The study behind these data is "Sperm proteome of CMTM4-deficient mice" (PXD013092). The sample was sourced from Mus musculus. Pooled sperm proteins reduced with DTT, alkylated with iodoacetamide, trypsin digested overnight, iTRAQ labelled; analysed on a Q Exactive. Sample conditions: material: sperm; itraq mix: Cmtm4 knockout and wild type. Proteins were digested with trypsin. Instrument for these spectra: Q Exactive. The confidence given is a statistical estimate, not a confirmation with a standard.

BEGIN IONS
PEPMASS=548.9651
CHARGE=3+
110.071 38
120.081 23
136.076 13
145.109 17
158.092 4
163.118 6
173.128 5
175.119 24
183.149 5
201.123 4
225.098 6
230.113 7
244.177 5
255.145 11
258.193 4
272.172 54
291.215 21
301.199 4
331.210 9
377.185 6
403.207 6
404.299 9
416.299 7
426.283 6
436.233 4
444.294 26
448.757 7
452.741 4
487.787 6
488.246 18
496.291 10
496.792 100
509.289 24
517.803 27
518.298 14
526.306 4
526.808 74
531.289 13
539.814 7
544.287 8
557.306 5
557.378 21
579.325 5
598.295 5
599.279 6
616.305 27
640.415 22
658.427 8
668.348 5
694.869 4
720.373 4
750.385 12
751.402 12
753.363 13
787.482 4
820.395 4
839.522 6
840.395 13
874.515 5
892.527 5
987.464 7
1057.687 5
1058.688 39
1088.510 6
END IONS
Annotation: y(1)+ +R (175.12), y(2)+ +P (272.17), y(4)+ +SE (488.25), y(5)+ +Q (616.31), y(6)+ +H (753.36), y(6)++ (377.19), y(7)+ +S (840.40), y(8)+ +F (987.46), y(9)+ +T (1088.51), b(1)+ +(itraq4)-V (244.18), b(2)+ +S (331.21), b(3)+ +I (444.29), b(4)+ +L (557.38), b(5)+ +T (658.43), b(7)+ +FS (892.53), b(9)++ +HQ (579.33), y(1)-NH3+ (158.09), y(2)-NH3+ (255.15), y(5)-H2O+ (598.30), y(5)-NH3+ (599.28), b(3)-H2O+ (426.28), b(5)-H2O+ (640.42), b(6)-H2O+ (787.48), b(7)-H2O+ (874.52), a(3)+ (416.30), int SI-CO (173.13), int SI (201.12), int SH (225.10), immonium H (110.07), immonium F (120.08), cleaved tag (145.11)
Candidates, best first:
- (itraq4)-VSILTFSHQSEPR (prob. 99%)
PTMs: an iTRAQ 4-plex tag on the N-terminus
Elemental formula: C70[13C]3H117N20[15N]O22
Monoisotopic mass: 1643.8753 Da
Precursor mass error: -1.1 ppm
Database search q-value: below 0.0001
Measured neutral mass: 1643.873 Da